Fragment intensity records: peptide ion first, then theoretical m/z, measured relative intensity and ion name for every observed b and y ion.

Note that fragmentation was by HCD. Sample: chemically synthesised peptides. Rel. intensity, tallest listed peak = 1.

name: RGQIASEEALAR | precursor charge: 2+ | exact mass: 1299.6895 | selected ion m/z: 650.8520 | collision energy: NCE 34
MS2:
{175.119, 1.000} = y1
{430.277, 0.520} = y4
{942.464, 0.510} = b9
{871.427, 0.460} = b8
{1144.596, 0.340} = y11
{1126.585, 0.300} = b11
{742.384, 0.280} = b7
{559.320, 0.270} = y5
{846.432, 0.240} = y8
{1055.548, 0.220} = b10
{436.217, 0.190} = b8++
{775.394, 0.140} = y7
{526.310, 0.130} = b5
{471.736, 0.120} = b9++
{959.516, 0.110} = y9
{246.156, 0.100} = y2
{1087.574, 0.100} = y10
{613.342, 0.080} = b6
{455.272, 0.060} = b4
{214.130, 0.040} = b2
{359.240, 0.040} = y3
{371.696, 0.040} = b7++
{688.362, 0.040} = y6
{528.278, 0.020} = b10++
{307.174, 0.010} = b6++

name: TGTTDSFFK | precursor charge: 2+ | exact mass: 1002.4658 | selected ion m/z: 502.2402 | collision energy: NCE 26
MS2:
{744.356, 1.000} = y6
{845.404, 0.840} = y7
{159.076, 0.730} = b2
{643.309, 0.700} = y5
{902.425, 0.600} = y8
{528.282, 0.340} = y4
{147.113, 0.300} = y1
{294.181, 0.300} = y2
{260.124, 0.220} = b3
{423.206, 0.130} = y7++
{441.250, 0.080} = y3

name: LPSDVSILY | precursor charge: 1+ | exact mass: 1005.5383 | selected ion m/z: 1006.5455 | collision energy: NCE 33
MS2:
{413.203, 1.000} = b4
{599.304, 0.938} = b6
{712.388, 0.600} = b7
{512.271, 0.575} = b5
{211.144, 0.200} = b2
{825.472, 0.162} = b8
{295.165, 0.112} = y2
{298.176, 0.112} = b3

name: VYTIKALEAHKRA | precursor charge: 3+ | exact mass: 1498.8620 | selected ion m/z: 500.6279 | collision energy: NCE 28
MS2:
{619.372, 1.000} = y11++
{700.904, 0.360} = y12++
{512.307, 0.280} = y9++
{568.849, 0.180} = y10++
{263.139, 0.150} = b2
{291.677, 0.100} = y5++
{495.287, 0.070} = b9++
{364.187, 0.050} = b3
{448.259, 0.050} = y8++
{824.474, 0.050} = y7
{895.511, 0.050} = y8
{256.159, 0.040} = y4++
{374.251, 0.040} = y3
{511.310, 0.040} = y4
{582.347, 0.040} = y5
{711.390, 0.040} = y6
{412.741, 0.020} = y7++
{918.529, 0.020} = b8
{1023.606, 0.020} = y9
{246.156, 0.010} = y2

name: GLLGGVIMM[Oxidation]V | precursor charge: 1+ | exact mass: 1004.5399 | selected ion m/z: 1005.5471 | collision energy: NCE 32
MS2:
{497.308, 1.000} = b6
{265.122, 0.650} = y2
{396.162, 0.530} = y3
{398.240, 0.250} = b5
{610.392, 0.250} = b7
{509.246, 0.190} = y4
{284.197, 0.120} = b3
{741.433, 0.110} = b8
{341.218, 0.090} = b4
{888.468, 0.050} = b9
{171.113, 0.040} = b2
{608.315, 0.030} = y5
{722.358, 0.030} = y7
{835.442, 0.030} = y8

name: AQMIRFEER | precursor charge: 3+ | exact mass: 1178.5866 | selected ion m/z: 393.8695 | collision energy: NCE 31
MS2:
{490.753, 1.000} = y7++
{304.162, 0.330} = y2
{554.782, 0.260} = y8++
{175.119, 0.250} = y1
{425.233, 0.250} = y6++
{580.273, 0.200} = y4
{200.103, 0.160} = b2
{368.690, 0.110} = y5++
{433.204, 0.050} = y3

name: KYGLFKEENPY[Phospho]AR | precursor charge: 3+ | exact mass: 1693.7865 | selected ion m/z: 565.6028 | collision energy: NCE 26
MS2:
{783.853, 1.000} = y12++
{702.321, 0.690} = y11++
{586.238, 0.370} = y4
{293.623, 0.130} = y4++
{617.269, 0.120} = y9++
{700.281, 0.110} = y5
{498.263, 0.080} = b8++
{555.285, 0.080} = b9++
{543.734, 0.060} = y8++
{292.166, 0.040} = b2
{609.340, 0.040} = b5
{673.811, 0.040} = y10++
{829.324, 0.040} = y6
{958.367, 0.040} = y7
{462.271, 0.030} = b4
{995.520, 0.030} = b8
{1109.563, 0.030} = b9
{737.434, 0.020} = b6
{175.119, 0.010} = y1
{350.644, 0.010} = y5++
{1086.462, 0.010} = y8

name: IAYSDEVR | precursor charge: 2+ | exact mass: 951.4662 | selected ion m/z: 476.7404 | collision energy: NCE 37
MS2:
{768.352, 1.000} = y6
{839.389, 0.790} = y7
{605.289, 0.640} = y5
{274.187, 0.540} = y2
{403.230, 0.430} = y3
{175.119, 0.350} = y1
{185.128, 0.320} = b2
{518.257, 0.200} = y4

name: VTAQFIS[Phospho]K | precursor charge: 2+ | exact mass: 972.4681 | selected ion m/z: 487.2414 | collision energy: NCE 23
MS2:
{201.123, 1.000} = b2
{773.359, 0.920} = y6
{874.407, 0.460} = y7
{574.264, 0.120} = y4
{314.111, 0.100} = y2
{147.113, 0.080} = y1
{400.219, 0.070} = b4
{437.707, 0.070} = y7++
{547.287, 0.060} = b5
{387.183, 0.040} = y6++
{427.195, 0.040} = y3
{702.322, 0.040} = y5
{660.372, 0.030} = b6